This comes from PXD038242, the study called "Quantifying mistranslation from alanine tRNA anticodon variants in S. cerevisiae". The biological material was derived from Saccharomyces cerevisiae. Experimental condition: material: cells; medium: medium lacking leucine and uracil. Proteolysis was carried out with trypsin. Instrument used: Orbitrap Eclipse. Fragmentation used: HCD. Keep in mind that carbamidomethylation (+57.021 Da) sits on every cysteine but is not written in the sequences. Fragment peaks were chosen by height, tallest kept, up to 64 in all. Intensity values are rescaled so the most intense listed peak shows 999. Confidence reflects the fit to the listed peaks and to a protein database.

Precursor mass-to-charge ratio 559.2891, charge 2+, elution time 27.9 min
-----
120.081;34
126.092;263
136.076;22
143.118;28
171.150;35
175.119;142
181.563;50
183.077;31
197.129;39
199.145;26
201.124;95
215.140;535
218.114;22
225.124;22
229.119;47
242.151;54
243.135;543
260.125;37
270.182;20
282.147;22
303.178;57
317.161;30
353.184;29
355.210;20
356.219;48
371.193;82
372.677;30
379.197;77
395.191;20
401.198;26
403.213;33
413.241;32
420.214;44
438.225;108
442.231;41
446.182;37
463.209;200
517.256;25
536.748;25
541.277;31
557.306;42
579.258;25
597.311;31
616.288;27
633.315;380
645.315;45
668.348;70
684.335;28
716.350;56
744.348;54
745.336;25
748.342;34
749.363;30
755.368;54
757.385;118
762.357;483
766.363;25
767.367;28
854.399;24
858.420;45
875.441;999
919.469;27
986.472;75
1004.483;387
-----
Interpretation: IELEK[Acetyl]CQR 99%
PTMs: acetylation on K5 | Calculated mass: 1116.5597 Da | Mass error: +3.5 ppm | Matched intensity: 74% | Protein: Heat shock protein 78, mitochondrial (HSP78, P33416) | Location: 419-426
Labelled peaks: 126.092 [K(ac)-NH3 immonium], 143.118 [K(ac) immonium], 175.119 [y1], 215.140 [a2], 225.124 [b2-H2O], 243.135 [b2], 303.178 [y2], 317.161 [y4²⁺], 356.219 [b3], 372.677 [y5-H2O²⁺], 413.241 [LEK[Acetyl] internal], 438.225 [y6²⁺], 446.182 [y3-NH3], 463.209 [y3], 616.288 [y4-NH3], 633.315 [y4], 744.348 [y5-H2O], 745.336 [y5-NH3], 762.357 [y5], 858.420 [y6-NH3], 875.441 [y6], 986.472 [y7-H2O], 1004.483 [y7]